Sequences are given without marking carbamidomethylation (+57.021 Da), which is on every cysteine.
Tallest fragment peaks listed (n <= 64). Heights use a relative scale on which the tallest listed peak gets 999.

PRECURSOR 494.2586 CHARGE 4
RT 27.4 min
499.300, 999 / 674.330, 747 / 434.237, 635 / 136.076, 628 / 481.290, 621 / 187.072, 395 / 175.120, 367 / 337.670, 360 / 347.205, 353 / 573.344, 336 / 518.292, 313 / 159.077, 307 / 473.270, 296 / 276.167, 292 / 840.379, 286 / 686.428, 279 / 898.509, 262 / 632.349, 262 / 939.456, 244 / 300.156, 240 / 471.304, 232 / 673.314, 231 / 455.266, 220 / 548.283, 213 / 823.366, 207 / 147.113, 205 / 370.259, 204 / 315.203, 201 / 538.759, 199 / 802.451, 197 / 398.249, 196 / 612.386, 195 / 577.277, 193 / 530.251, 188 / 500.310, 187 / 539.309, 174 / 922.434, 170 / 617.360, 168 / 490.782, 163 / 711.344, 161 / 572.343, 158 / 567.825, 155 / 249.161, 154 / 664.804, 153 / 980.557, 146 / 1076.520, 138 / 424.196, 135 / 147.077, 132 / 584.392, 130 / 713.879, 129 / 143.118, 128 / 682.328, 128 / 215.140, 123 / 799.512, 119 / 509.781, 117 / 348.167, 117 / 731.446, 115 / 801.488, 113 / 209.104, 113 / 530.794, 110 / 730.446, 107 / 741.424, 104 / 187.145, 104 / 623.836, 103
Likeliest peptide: ARGITINTAHVEYNSATR (99%)
Modified residues: none | Chemical formula: C83H136N28O28 | Theoretical neutral mass: 1973.0079 Da | Precursor error: -1.3 ppm | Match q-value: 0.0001 | Protein match: Elongation factor Tu (tuf, Q889X3) | Location: 58-75 | Measured neutral mass: 1973.005 Da
Explained peaks:
| m/z | ion |
|---|---|
| 175.120 | y1 +R |
| 276.167 | y2 +T |
| 347.205 | y3 +A |
| 434.237 | y4 +S |
| 548.283 | y5 +N |
| 711.344 | y6 +Y |
| 840.379 | y7 +E |
| 939.456 | y8 +V |
| 1076.520 | y9 +H |
| 538.759 | y9(2+) |
| 398.249 | b4 |
| 499.300 | b5 +T |
| 612.386 | b6 +I |
| 898.509 | b9 +NTA |
| 518.292 | b10(2+) +H |
| 567.825 | b11(2+) +V |
| 632.349 | b12(2+) +E |
| 713.879 | b13(2+) +Y |
| 823.366 | y7-NH3 |
| 922.434 | y8-NH3 |
| 530.251 | y9-NH3(2+) |
| 673.314 | y12-NH3(2+) |
| 481.290 | b5-H2O |
| 509.781 | b10-NH3(2+) |
| 623.836 | b12-NH3(2+) |
| 370.259 | a4 |
| 471.304 | a5 |
| 584.392 | a6 |
| 159.077 | internal-SA |
| 187.145 | internal-IT-CO |
| 209.104 | internal-AH |
| 215.140 | internal-IT |
| 424.196 | internal-NTAH |
| 136.076 | immonium Y |
Another precursor seems to contribute: GELLVGTPAK/2 at m/z 492.79, with y1 147.113, b2 187.072, b3 300.156, y3 315.203, y5 473.270, y6 572.343

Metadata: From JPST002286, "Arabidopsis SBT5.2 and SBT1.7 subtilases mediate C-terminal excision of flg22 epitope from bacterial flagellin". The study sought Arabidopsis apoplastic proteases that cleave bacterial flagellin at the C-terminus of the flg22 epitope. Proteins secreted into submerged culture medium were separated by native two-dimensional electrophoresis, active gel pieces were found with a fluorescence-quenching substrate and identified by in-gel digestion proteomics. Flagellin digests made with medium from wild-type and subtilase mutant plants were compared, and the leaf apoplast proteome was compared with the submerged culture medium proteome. Recorded for this sample: organism: Arabidopsis thaliana; strain: Columbia; material: submerged culture medium; genotype: wild type; medium: B5 liquid medium with 1% sucrose; extract: Lys-C/trypsin digest. Proteins were cut into peptides with trypsin. Instrument used: Q Exactive. Fragmentation used: HCD.